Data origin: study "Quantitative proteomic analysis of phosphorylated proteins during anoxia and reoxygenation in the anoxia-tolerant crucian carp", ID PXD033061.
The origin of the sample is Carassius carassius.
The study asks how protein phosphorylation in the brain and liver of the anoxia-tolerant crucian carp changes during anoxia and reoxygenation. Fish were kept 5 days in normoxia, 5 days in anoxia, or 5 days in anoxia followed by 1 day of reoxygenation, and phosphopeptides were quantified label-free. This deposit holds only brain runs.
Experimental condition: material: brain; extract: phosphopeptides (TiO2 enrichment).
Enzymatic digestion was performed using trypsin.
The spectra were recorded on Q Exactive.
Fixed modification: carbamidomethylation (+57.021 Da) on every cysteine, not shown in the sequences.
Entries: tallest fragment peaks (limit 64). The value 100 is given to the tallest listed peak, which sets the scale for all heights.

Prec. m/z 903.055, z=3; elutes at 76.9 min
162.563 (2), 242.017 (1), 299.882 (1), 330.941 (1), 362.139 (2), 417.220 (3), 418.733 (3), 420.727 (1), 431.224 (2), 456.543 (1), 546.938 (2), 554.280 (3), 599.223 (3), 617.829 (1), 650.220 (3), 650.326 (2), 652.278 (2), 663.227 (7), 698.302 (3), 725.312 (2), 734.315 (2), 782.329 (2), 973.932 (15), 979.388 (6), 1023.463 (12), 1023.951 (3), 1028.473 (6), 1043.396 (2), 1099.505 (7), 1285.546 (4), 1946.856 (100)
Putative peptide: NGEDM[Oxidation]VVPGLYACGEAGCASVHGANR
Reliability: 90%
Elemental formula: C109H171N35O40S3 | Theoretical neutral mass: 2706.1585 Da | Intensity explained: 73% | Protein: Succinate dehydrogenase [ubiquinone] flavoprotein subunit, mitochondrial (LOC113119908, A0A6P6RI64) | Neutral mass: 2706.143 Da | Order not shown by the fragments: N1-V6, P8-L10, Y11-E15, A16-V21, G23-R26
Fragment annotation:
162.563 2 ?
242.017 1 ?
299.882 1 ?
330.941 1 ?
362.139 2 DM[Oxidation]V internal
417.220 3 y(4)
418.733 3 ?
420.727 1 ?
431.224 2 ?
456.543 1 ?
546.938 2 ?
554.280 3 y(5)
599.223 3 ?
617.829 1 ?
650.220 3 ?
650.326 2 ?
652.278 2 ?
663.227 7 ?
698.302 3 ?
725.312 2 ?
734.315 2 ?
782.329 2 ?
973.932 15 y(19)(2+)
979.388 6 ?
1023.463 12 y(20)(2+)
1023.951 3 ?
1028.473 6 b(10)
1043.396 2 ?
1099.505 7 y(11)
1285.546 4 ?
1946.856 100 y(19)